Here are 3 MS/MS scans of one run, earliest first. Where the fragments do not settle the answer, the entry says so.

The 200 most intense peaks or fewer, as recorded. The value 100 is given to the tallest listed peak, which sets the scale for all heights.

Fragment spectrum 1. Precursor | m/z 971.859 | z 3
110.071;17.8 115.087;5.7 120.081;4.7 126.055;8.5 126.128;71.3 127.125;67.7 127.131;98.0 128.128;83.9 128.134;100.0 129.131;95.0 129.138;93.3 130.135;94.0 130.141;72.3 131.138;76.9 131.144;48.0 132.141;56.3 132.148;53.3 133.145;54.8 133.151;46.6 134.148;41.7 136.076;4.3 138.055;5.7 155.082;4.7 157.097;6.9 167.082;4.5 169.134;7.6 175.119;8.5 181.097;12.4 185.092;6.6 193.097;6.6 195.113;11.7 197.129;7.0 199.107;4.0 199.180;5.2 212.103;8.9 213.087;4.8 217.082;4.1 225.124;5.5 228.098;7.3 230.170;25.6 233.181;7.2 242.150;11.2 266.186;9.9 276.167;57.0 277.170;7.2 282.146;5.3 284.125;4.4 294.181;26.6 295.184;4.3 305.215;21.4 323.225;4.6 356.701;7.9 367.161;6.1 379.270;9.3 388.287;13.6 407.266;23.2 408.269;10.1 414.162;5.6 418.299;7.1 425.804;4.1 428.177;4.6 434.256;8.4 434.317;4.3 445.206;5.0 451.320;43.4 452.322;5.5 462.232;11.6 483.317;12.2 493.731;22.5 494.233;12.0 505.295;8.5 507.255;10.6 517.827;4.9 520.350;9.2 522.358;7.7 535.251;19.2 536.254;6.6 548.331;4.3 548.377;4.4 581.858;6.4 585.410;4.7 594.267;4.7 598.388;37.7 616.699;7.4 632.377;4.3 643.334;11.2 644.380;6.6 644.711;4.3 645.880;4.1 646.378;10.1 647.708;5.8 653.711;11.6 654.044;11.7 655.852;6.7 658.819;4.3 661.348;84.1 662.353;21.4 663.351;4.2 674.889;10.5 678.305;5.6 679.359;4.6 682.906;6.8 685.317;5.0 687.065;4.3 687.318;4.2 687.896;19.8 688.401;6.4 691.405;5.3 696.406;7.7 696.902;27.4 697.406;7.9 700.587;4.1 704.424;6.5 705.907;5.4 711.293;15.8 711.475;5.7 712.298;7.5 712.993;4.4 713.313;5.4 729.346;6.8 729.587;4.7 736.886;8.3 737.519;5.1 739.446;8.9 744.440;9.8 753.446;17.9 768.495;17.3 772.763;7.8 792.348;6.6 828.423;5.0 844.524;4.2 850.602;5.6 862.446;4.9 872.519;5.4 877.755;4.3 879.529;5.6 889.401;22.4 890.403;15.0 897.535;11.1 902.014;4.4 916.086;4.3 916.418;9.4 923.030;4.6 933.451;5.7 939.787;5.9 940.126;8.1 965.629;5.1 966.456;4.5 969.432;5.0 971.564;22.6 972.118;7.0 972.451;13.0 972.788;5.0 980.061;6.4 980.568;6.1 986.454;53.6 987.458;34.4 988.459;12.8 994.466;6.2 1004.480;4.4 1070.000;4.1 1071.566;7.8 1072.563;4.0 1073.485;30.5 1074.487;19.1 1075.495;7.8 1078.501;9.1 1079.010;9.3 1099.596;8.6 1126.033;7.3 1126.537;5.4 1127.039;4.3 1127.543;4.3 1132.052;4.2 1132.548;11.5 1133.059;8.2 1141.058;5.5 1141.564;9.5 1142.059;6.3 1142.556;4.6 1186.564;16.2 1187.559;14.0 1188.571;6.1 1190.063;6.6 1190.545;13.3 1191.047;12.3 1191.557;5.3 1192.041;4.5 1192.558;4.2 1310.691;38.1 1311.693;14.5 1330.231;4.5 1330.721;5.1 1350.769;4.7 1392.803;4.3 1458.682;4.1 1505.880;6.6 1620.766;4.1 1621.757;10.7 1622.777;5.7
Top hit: [TMTpro]-LK[TMTpro]N[Deamidated]S[Phospho]QETIPNSDEGIFK[TMTpro] (confidence 90%)
PTMs: a TMTpro tag on the N-terminus, a TMTpro tag on K2, deamidation on N3, phosphorylation on S4 and a TMTpro tag on K17
Matched intensity: 51%
What each peak is:
m/z 120.081: Imm-F
m/z 126.128: reporter ion
m/z 127.125: reporter ion
m/z 127.131: reporter ion
m/z 128.128: reporter ion
m/z 128.134: reporter ion
m/z 129.131: reporter ion
m/z 129.138: reporter ion
m/z 130.135: reporter ion
m/z 130.141: reporter ion
m/z 131.138: reporter ion
m/z 131.144: reporter ion
m/z 132.141: reporter ion
m/z 132.148: reporter ion
m/z 133.145: reporter ion
m/z 133.151: reporter ion
m/z 134.148: reporter ion
m/z 305.215: cleaved tag
m/z 414.162: internal PNSD
m/z 418.299: b1
m/z 425.804: b2^2+
m/z 451.320: y1
m/z 452.322: y1 M+1
m/z 483.317: b3^2+
m/z 517.827: b4-98^2+
m/z 581.858: b5-98^2+
m/z 598.388: y2
m/z 646.378: b6-98^2+
m/z 655.852: y9^2+
m/z 696.902: b7-98^2+
m/z 697.406: b7-98^2+ M+1
m/z 711.475: y3
m/z 736.886: b7-18^2+
m/z 753.446: b8-98^2+
m/z 768.495: y4
m/z 850.602: b2
m/z 879.529: y5-18
m/z 897.535: y5
m/z 965.629: b3
m/z 966.456: y14-17^2+
m/z 1099.596: y7
m/z 1310.691: y9
m/z 1311.693: y9 M+1
m/z 1392.803: b7-98
m/z 1505.880: b8-98

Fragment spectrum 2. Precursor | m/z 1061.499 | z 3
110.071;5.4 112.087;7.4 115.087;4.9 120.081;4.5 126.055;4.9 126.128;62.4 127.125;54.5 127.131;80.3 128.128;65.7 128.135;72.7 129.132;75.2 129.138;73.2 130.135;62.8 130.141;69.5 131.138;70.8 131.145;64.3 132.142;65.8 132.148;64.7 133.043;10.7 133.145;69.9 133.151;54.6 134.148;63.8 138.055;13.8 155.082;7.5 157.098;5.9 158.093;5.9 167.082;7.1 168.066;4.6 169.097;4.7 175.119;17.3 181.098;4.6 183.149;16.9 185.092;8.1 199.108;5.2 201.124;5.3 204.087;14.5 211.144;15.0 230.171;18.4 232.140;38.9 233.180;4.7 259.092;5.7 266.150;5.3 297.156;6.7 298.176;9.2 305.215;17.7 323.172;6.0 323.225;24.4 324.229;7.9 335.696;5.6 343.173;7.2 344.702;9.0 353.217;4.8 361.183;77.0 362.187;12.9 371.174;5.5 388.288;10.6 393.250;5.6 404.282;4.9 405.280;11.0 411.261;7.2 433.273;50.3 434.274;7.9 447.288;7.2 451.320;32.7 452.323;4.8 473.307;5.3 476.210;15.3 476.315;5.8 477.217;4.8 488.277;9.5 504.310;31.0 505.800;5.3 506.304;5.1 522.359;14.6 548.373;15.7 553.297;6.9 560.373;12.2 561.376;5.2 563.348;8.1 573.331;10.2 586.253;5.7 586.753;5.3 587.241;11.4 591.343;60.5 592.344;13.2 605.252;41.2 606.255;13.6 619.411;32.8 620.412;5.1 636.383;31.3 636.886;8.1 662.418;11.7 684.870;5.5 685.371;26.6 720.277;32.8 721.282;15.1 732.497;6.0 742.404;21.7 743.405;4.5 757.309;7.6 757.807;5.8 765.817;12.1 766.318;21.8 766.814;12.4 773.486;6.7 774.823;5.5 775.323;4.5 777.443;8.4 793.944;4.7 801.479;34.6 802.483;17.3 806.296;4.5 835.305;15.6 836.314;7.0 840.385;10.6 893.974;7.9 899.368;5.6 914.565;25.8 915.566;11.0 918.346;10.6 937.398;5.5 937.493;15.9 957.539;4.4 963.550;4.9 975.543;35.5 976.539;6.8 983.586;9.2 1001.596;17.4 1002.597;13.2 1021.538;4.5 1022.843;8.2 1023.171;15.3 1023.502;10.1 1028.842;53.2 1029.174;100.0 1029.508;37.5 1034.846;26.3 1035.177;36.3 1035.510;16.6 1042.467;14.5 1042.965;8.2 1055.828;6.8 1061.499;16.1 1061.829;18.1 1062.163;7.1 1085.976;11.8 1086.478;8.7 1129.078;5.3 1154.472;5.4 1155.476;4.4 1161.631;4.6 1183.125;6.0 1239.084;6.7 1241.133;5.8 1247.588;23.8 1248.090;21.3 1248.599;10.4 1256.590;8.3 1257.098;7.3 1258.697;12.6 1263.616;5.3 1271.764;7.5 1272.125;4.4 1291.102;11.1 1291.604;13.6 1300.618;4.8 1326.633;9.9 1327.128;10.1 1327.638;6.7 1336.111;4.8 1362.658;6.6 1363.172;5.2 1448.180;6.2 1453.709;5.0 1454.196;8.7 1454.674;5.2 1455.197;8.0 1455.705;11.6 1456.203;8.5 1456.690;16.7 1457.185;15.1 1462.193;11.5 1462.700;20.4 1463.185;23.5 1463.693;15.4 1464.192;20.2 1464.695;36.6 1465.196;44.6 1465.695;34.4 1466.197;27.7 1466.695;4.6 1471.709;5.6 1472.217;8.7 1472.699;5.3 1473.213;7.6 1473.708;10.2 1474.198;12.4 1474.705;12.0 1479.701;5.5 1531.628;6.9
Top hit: [TMTpro]-QASPLISPLLNDQAC[Carbamidomethyl]PRT[Phospho]DDEDEGR with an M+1 precursor (confidence 40%) or [TMTpro]-QASPLISPLLNDQ[Deamidated]AC[Carbamidomethyl]PRT[Phospho]DDEDEGR (confidence 30%) or [TMTpro]-QASPLISPLLN[Deamidated]DQAC[Carbamidomethyl]PRT[Phospho]DDEDEGR (confidence 25%)
What each peak is, taking the likeliest candidate:
m/z 112.087: Imm-R-17
m/z 126.128: reporter ion
m/z 127.125: reporter ion
m/z 127.131: reporter ion
m/z 128.128: reporter ion
m/z 128.135: reporter ion
m/z 129.132: reporter ion
m/z 129.138: reporter ion
m/z 130.135: reporter ion
m/z 130.141: reporter ion
m/z 131.138: reporter ion
m/z 131.145: reporter ion
m/z 132.142: reporter ion
m/z 132.148: reporter ion
m/z 133.043: Imm-C(cam)
m/z 133.145: reporter ion
m/z 133.151: reporter ion
m/z 134.148: reporter ion
m/z 158.093: y1-17
m/z 175.119: y1
m/z 181.098: y3^2+
m/z 232.140: y2
m/z 298.176: internal SPL
m/z 305.215: cleaved tag
m/z 324.229: internal PLI
m/z 343.173: y3-18
m/z 361.183: y3
m/z 362.187: y3 M+1
m/z 405.280: a1
m/z 411.261: internal SPLI
m/z 433.273: b1
m/z 434.274: b1 M+1
m/z 476.210: y4
m/z 476.315: a2
m/z 477.217: y4 M+1
m/z 504.310: b2
m/z 553.297: internal PLLND
m/z 563.348: a3
m/z 573.331: b3-18
m/z 586.253: y10-98^2+
m/z 586.753: y10-98^2+ M+1
m/z 587.241: y5-18
m/z 591.343: b3
m/z 592.344: b3 M+1
m/z 605.252: y5
m/z 606.255: y5 M+1
m/z 720.277: y6
m/z 721.282: y6 M+1
m/z 765.817: y13-98^2+
m/z 766.318: y13-98^2+ M+1
m/z 766.814: y13-98^2+ M+2
m/z 773.486: a5
m/z 801.479: b5
m/z 802.483: b5 M+1
m/z 806.296: y13-17^2+
m/z 835.305: y7
m/z 836.314: y7 M+1
m/z 914.565: b6
m/z 915.566: b6 M+1
m/z 918.346: y8-98
m/z 983.586: b7-18
m/z 1001.596: b7
m/z 1002.597: b7 M+1

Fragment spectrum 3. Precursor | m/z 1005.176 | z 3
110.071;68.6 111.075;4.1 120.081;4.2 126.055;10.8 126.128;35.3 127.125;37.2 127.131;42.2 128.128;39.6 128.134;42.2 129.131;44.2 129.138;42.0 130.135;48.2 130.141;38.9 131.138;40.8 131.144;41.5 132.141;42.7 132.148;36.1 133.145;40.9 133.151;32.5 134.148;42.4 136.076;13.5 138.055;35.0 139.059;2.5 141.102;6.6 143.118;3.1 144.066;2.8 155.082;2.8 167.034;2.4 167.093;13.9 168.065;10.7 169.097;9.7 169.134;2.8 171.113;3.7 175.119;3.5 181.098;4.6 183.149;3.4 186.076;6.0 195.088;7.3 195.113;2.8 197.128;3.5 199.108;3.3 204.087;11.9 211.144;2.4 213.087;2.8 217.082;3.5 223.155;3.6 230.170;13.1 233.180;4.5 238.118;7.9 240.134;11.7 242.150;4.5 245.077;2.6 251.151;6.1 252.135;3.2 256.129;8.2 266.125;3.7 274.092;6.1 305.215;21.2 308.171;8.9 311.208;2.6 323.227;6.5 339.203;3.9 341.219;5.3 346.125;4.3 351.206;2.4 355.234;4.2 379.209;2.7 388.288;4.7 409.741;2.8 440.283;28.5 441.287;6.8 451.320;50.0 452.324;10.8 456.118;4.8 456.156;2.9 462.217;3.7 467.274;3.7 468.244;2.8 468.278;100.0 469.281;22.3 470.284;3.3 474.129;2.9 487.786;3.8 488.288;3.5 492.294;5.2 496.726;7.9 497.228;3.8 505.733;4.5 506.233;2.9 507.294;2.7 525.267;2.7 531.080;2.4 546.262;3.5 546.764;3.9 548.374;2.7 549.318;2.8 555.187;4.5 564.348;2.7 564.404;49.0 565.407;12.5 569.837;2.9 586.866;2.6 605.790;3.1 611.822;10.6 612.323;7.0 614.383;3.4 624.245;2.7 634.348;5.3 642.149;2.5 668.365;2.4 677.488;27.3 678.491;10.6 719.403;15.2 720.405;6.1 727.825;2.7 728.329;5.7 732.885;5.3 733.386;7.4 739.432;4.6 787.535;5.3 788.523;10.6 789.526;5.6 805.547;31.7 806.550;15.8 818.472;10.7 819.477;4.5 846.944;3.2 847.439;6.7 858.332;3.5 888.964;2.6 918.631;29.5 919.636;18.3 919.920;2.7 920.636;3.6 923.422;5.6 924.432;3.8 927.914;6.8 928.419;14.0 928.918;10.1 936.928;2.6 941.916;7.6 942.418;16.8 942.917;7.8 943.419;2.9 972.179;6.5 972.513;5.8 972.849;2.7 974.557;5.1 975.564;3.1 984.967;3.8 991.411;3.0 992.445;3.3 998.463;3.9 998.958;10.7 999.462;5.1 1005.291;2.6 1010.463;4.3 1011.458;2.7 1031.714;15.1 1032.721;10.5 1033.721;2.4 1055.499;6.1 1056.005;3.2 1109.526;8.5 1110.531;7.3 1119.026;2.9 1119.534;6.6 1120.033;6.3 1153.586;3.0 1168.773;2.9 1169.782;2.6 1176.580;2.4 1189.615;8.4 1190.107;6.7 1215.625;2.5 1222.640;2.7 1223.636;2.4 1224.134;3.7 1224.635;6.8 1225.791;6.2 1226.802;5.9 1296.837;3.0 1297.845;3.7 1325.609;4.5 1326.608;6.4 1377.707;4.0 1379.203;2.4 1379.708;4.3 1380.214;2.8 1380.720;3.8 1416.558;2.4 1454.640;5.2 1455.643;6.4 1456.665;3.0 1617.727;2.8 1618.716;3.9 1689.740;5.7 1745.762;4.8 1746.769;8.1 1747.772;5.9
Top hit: [TMTpro]-YPS[Phospho]C[Carbamidomethyl]ESVTDEYAGHLIQILK[TMTpro] with an M+2 precursor (confidence 95%)
PTMs: a TMTpro tag on the N-terminus, phosphorylation on S3, carbamidomethylation on C4 and a TMTpro tag on K20
Matched intensity: 72%
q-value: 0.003
What each peak is:
m/z 110.071: Imm-H
m/z 111.075: Imm-H M+1
m/z 126.128: reporter ion
m/z 127.125: reporter ion
m/z 127.131: reporter ion
m/z 128.128: reporter ion
m/z 128.134: reporter ion
m/z 129.131: reporter ion
m/z 129.138: reporter ion
m/z 130.135: reporter ion
m/z 130.141: reporter ion
m/z 131.138: reporter ion
m/z 131.144: reporter ion
m/z 132.141: reporter ion
m/z 132.148: reporter ion
m/z 133.145: reporter ion
m/z 133.151: reporter ion
m/z 134.148: reporter ion
m/z 136.076: Imm-Y
m/z 167.093: internal GH-28
m/z 195.088: internal GH
m/z 217.082: internal ES
m/z 223.155: internal HL-28
m/z 242.150: internal IQ
m/z 245.077: internal DE
m/z 251.151: internal HL
m/z 266.125: internal AGH
m/z 305.215: cleaved tag
m/z 308.171: internal GHL
m/z 346.125: internal TDE
m/z 355.234: internal LIQ
m/z 379.209: internal AGHL
m/z 440.283: a1
m/z 441.287: a1 M+1
m/z 451.320: y1
m/z 452.324: y1 M+1
m/z 468.278: b1
m/z 469.281: b1 M+1
m/z 470.284: b1 M+2
m/z 492.294: internal HLIQ
m/z 564.404: y2
m/z 565.407: y2 M+1
m/z 634.348: b3-98
m/z 677.488: y3
m/z 678.491: y3 M+1
m/z 787.535: y4-18
m/z 788.523: y4-17
m/z 789.526: y4-17 M+1
m/z 805.547: y4
m/z 806.550: y4 M+1
m/z 918.631: y5
m/z 919.636: y5 M+1
m/z 920.636: y5 M+2
m/z 923.422: b5-98
m/z 924.432: b5-98 M+1
m/z 941.916: b14-98^2+
m/z 942.418: b14-98^2+ M+1
m/z 942.917: b14-98^2+ M+2
m/z 943.419: b14-98^2+ M+3
m/z 998.463: b15-98^2+
m/z 998.958: b15-98^2+ M+1
m/z 999.462: b15-98^2+ M+2
m/z 1010.463: b6-98
m/z 1011.458: b6-98 M+1
m/z 1031.714: y6
m/z 1032.721: y6 M+1
m/z 1033.721: y6 M+2
m/z 1109.526: b7-98
m/z 1110.531: b7-98 M+1
m/z 1119.026: b17-98^2+
m/z 1119.534: b17-98^2+ M+1
m/z 1120.033: b17-98^2+ M+2
m/z 1168.773: y7
m/z 1169.782: y7 M+1
m/z 1225.791: y8
m/z 1226.802: y8 M+1
m/z 1296.837: y9
m/z 1297.845: y9 M+1
m/z 1325.609: b9-98
m/z 1326.608: b9-98 M+1
m/z 1454.640: b10-98
m/z 1455.643: b10-98 M+1
m/z 1745.762: b13-98
m/z 1746.769: b13-98 M+1
m/z 1747.772: b13-98 M+2

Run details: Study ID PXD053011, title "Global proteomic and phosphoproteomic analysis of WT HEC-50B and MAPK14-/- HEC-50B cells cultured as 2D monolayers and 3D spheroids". Origin (species): Homo sapiens. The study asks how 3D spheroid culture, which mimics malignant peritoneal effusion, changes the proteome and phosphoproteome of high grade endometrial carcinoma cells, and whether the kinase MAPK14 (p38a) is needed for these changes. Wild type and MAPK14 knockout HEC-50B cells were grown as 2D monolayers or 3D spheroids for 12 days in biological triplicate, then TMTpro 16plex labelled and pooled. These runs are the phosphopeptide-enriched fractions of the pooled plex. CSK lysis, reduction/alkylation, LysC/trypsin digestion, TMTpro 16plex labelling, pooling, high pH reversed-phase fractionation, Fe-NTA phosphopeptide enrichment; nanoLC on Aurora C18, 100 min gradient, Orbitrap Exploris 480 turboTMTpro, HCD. Conditions of this sample: strain: HEC-50B; material: cells; time: 12 days culture; extract: phosphopeptides (Fe-NTA enrichment); mixed conditions: wild type and MAPK14 knockout, 2D monolayer and 3D spheroid; fraction: 1. Digestion protease: trypsin. Instrument: Orbitrap Exploris 480; fragmentation: HCD.